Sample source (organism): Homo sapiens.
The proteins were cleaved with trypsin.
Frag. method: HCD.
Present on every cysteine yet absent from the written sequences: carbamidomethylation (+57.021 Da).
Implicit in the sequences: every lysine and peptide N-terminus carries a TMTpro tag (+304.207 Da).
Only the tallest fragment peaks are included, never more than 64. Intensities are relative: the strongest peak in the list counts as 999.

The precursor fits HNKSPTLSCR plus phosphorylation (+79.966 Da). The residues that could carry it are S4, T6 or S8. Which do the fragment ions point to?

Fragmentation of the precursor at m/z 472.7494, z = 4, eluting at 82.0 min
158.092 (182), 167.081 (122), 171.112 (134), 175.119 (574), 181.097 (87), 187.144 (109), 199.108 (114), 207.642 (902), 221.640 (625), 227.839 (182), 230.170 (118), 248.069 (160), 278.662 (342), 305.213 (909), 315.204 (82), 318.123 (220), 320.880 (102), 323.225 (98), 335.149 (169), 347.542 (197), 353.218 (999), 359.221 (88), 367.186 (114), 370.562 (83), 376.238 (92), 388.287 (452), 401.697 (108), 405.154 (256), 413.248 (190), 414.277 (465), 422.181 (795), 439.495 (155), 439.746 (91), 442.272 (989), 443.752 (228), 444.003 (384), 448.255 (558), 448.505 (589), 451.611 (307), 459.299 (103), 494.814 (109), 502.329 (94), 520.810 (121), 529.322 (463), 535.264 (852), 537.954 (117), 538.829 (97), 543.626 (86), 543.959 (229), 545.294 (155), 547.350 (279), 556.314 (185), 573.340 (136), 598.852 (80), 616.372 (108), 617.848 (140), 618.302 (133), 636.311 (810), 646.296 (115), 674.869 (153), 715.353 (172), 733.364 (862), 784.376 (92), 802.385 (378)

The signal assigned to y6++ at 367.186, y5 at 636.311 and y6 at 733.364 is compatible with S4 and not with T6. The evidence from y4 at 535.264, y5 at 636.311 and y6 at 733.364 fits S4 and not S8. It sits on S4: HNKS[+79.9663]PTLSCR.

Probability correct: 99%
Fragment assignments:
y1 +R	175.119
y2 +C	335.149
y3 +S	422.181
y4 +L	535.264
y5 +T	636.311
y6 +P	733.364
y6++	367.186
b1 +H	442.272
b1++	221.640
b2 +N	556.314
b2++	278.662
b3++ +K	494.814
y1-NH3	158.092
y2-NH3	318.123
y3-NH3	405.154
y5-H2O	618.302
y6-H2O	715.353
y7-H3PO4	802.385
y7-H3PO4++	401.697
y8-H3PO4++	617.848
y9-H3PO4++	674.869
b4-H3PO4++	529.322
a1	414.277
precursor-H3PO4++++	448.255
internal PT-CO	171.112
internal PT-H2O	181.097
internal PT	199.108
internal SC	248.069
internal NK	547.350
tag ion	305.213
precursor-H3PO4++++ M+1	448.505